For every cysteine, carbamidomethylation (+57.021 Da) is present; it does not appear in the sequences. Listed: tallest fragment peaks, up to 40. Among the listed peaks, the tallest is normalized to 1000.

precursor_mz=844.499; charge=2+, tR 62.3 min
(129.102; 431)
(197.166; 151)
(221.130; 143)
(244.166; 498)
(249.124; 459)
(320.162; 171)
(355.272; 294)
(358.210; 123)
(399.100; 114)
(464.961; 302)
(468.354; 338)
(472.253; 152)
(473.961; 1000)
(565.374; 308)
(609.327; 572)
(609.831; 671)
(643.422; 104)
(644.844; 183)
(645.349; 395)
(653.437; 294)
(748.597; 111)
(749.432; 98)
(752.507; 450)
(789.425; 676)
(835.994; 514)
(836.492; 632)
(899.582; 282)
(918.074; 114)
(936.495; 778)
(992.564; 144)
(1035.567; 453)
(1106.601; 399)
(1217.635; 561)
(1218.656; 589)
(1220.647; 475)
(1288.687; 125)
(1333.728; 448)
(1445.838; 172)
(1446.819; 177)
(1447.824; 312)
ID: KIILNAVFGFINNPK (0.99)
Molecular formula: C81H130N20O19
Theoretical neutral mass: 1686.9821 Da
Bond coverage: 10 of 14
Species: Homo sapiens
Neutral mass: 1686.983 Da
Residues whose order the peaks leave open: K1-I2, G9-I11, P14-K15
Peaks accounted for: y2 at 244.166; y3 at 358.210; y4 at 472.253; y7 at 789.425; y8 at 936.495; y9 at 1035.567; y10 at 1106.601; y11 at 1220.647; y12 at 1333.728; y13 at 1446.819; b3 at 355.272; b4 at 468.354; b6 at 653.437; b7 at 752.507; b8 at 899.582; y1-H2O at 129.102; b5-NH3 at 565.374; parent-NH3^2 at 835.994; parent-NH3^2 isotope at 836.492

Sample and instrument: Taxonomy: Homo sapiens. Proteins were cut into peptides with trypsin. Fragmentation type: HCD.